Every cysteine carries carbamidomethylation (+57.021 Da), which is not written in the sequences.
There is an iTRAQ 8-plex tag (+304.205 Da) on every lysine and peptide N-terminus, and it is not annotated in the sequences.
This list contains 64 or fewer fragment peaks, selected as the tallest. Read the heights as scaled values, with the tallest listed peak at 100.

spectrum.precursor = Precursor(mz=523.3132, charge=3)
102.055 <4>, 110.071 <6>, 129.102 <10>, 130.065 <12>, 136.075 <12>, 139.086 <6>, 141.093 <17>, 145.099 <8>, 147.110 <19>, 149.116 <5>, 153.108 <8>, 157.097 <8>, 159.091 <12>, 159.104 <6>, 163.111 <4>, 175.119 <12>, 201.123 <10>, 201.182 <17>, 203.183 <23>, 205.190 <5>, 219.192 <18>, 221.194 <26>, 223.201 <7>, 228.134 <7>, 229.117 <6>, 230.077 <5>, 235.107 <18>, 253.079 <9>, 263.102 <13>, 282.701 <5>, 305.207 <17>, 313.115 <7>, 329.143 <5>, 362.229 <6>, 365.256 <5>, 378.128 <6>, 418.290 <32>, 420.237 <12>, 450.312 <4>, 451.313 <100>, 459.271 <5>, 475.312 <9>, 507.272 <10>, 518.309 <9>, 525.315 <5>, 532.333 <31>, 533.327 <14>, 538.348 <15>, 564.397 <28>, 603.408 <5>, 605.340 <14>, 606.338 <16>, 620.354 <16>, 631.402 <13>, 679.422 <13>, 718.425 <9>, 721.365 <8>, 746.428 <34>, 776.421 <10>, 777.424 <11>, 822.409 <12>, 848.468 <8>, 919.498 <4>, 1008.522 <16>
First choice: DLWGVEIK, probability 0.95
Modified residues: only the fixed ones
Molecular formula: C59[13C]14H118N16[15N]2O19
Error: -3.4 ppm
Share of listed intensity explained: 23%
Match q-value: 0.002
Source protein: Putative transport and Golgi organization protein 1 (C7M84_009288, A0A3R7QMM2)
Protein positions: 78-85
Organism: Penaeus vannamei
Measured neutral mass: 1566.918 Da
Fragment ions:
  451.313 y1
  564.397 y2
  533.327 b2
  420.237 b1
  159.091 Imm-W
  776.421 b4
  518.309 y6++
  282.701 y2++
  102.055 Imm-E

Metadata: The sample originates from Penaeus vannamei. The sample: material: hepatopancreas; treatment: white spot syndrome virus infection; time: 12 h post infection. Proteins were proteolysed with trypsin. Which instrument? Q Exactive HF.